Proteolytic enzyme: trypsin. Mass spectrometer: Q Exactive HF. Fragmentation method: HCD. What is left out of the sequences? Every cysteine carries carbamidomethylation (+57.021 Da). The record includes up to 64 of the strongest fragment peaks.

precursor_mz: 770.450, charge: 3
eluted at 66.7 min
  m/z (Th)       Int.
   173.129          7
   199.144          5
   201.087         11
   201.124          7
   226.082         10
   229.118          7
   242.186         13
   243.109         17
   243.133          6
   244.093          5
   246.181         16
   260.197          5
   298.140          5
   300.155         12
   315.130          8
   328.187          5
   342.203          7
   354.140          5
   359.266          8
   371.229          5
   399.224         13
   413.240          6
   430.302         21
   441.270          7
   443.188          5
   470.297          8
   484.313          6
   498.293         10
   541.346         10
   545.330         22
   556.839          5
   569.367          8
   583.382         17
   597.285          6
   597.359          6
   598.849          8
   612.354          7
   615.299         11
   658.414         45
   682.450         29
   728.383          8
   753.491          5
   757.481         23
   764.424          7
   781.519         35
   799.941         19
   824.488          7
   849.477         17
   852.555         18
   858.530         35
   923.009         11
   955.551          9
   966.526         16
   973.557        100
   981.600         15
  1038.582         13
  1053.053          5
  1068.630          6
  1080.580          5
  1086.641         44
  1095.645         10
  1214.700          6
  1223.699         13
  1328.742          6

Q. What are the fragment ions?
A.
| m/z | ion |
|---|---|
| 246.18 | y2 +VK |
| 359.27 | y3 +I |
| 430.30 | y4 +A |
| 545.33 | y5 +D |
| 658.41 | y6 +L |
| 757.48 | y7 +V |
| 858.53 | y8 +T |
| 973.56 | y9 +D |
| 1086.64 | y10 +L |
| 1214.70 | y11 +Q |
| 1328.74 | y12 +N |
| 242.19 | b2 +IK |
| 484.31 | b4 +IE |
| 583.38 | b5 +V |
| 682.45 | b6 +V |
| 781.52 | b7 +V |
| 852.56 | b8 +A |
| 981.60 | b9 +E |
| 1095.65 | b10 +N |
| 1223.70 | b11 +Q |
| 612.35 | b11^2 |
| 955.55 | y9-H2O |
| 1068.63 | y10-H2O |
| 598.85 | y11-H2O^2 |
| 173.13 | int(TV-CO) |
| 199.14 | int(VV) |
| 201.09 | int(AE) |
| 201.12 | int(TV) |
| 226.08 | int(EN-H2O) |
| 229.12 | int(EV) |
| 243.11 | int(NQ) |
| 243.13 | int(IE) |
| 244.09 | int(EN) |
| 300.16 | int(VAE) |
| 315.13 | int(AEN) |
| 328.19 | int(EVV) |
| 342.20 | int(IEV) |
| 371.23 | int(KIE) |
| 399.22 | int(VVAE) |
| 413.24 | int(LDAI) |
| 441.27 | int(IEVV) |
| 443.19 | int(AENQ) |
| 470.30 | int(KIEV) |

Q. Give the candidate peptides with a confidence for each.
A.
1. IKIEVVVAENQLDTVLDAIVK - 0.99

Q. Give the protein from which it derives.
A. Nitrogen regulatory protein PII (glnK, Q0KDM3), residues 59 to 79.

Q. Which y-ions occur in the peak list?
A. y2, y3, y4, y5, y6, y7, y8, y9, y10, y11 and y12.

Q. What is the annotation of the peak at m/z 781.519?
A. m/z 781.519 is b7: the first 7 residues (IKIEVVV), charge 1+.

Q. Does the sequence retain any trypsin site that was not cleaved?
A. Yes: after K2 (1 in all).